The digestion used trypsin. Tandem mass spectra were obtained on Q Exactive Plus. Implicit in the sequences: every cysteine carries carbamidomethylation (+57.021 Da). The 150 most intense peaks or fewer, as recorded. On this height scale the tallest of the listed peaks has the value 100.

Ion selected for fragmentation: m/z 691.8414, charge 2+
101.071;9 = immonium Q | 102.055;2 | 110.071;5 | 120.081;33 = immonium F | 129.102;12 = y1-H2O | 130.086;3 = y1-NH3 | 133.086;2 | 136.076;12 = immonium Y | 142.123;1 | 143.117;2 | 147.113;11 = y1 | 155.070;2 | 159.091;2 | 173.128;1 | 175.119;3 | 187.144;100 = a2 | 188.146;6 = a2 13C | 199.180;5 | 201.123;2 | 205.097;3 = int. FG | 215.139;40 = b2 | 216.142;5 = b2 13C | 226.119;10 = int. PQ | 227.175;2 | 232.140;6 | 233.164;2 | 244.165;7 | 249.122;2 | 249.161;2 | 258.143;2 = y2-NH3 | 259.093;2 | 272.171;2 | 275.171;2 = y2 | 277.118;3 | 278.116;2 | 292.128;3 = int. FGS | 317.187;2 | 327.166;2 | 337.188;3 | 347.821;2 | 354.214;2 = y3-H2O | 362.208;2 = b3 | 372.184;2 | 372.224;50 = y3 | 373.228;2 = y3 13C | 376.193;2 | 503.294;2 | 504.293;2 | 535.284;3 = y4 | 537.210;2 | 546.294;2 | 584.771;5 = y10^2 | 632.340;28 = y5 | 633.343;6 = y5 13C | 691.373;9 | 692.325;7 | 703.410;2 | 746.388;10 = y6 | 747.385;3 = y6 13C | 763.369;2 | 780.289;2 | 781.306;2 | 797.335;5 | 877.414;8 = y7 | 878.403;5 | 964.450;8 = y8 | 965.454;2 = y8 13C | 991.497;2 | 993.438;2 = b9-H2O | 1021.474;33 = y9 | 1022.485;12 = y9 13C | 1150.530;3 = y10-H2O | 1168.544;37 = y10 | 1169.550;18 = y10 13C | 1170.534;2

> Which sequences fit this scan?
TLFGSMNPYPQK
Certainty: almost certain

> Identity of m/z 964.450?
m/z 964.450 corresponds to y8, i.e. the last 8 residues (SMNPYPQK), charge 1+.